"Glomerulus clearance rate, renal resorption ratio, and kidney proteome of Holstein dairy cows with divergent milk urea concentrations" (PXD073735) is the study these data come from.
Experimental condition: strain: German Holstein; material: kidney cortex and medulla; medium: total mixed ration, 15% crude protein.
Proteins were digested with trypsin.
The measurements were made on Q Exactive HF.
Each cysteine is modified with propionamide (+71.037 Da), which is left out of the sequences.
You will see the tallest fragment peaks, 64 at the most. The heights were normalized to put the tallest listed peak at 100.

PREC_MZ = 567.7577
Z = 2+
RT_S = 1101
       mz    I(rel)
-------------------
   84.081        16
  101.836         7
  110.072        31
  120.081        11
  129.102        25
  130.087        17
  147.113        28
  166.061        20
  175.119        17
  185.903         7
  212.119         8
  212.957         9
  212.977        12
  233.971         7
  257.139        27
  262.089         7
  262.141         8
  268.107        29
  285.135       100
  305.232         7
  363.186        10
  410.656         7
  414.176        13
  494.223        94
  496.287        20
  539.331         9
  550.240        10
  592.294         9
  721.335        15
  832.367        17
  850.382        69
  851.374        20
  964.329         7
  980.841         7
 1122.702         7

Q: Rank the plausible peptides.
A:
1. FHEETQTDK | 99%

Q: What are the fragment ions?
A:
b2	285.135
y8++	494.223
y7	850.382
immonium H	110.072
y1	147.113
a2	257.139
y1-H2O	129.102
y7-H2O	832.367
y1-NH3	130.087
immonium K-NH3	84.081
y6	721.335
b3	414.176
immonium F	120.081
y3	363.186
y5	592.294
y2	262.141

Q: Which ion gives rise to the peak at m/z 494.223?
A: The peak at m/z 494.223 comes from y8++, that is, the last 8 residues (HEETQTDK), charge 2+.

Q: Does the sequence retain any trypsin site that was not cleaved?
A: None.